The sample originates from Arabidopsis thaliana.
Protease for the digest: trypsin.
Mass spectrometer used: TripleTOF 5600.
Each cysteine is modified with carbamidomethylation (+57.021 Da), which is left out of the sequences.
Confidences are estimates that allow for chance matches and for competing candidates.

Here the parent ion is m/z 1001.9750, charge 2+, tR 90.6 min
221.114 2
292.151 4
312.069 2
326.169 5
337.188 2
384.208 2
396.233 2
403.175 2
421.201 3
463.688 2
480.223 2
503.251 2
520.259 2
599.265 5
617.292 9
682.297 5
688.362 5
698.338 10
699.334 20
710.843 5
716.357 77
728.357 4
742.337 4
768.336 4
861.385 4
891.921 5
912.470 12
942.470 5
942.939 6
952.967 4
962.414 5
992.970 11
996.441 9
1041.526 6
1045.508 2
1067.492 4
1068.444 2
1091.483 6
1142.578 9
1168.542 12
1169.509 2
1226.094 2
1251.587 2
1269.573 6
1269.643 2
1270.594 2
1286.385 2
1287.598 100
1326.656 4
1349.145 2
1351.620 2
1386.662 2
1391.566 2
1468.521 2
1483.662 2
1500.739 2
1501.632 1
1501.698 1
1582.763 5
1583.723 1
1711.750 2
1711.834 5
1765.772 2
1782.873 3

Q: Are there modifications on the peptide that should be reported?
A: Modifications to report: none.

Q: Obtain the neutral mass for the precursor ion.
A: 2001.935 Da, which is the difference m/z − 1.00728 multiplied by 2.

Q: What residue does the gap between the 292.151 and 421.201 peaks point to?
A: The gap equals 129.050 and corresponds to glutamate (E), which has a residue mass of 129.043.

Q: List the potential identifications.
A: NTSSLNVPVETDPEVEATT - confident

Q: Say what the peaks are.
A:
221.114 → y2
292.151 → y3
421.201 → y4
520.259 → y5
861.385 → y8
962.414 → y9
1091.483 → y10
1287.598 → y12
1386.662 → y13
503.251 → b5
617.292 → b6
716.357 → b7
912.470 → b9
1041.526 → b10
1142.578 → b11
1483.662 → b14
1582.763 → b15
1711.834 → b16
1782.873 → b17
403.175 → y4-H2O
728.357 → y7-H2O
1269.573 → y12-H2O
698.338 → b7-H2O
699.334 → b7-NH3
688.362 → a7
992.970 → parent-H2O^2+
326.169 → int(PVE)

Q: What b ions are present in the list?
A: b5, b6, b7, b9, b10, b11, b14, b15, b16 and b17.

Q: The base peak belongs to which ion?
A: At m/z 1287.598: y12, corresponding to the last 12 residues (PVETDPEVEATT), charge 1+.

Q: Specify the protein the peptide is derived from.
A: (thale cress) hypothetical protein (AT9943_LOCUS19327, A0A7G2FF25), residues 1406 to 1424 (other genes whose proteins hold it: 5).

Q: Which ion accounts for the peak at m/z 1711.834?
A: m/z 1711.834, ion b16, the first 16 residues (NTSSLNVPVETDPEVE), charge 1+.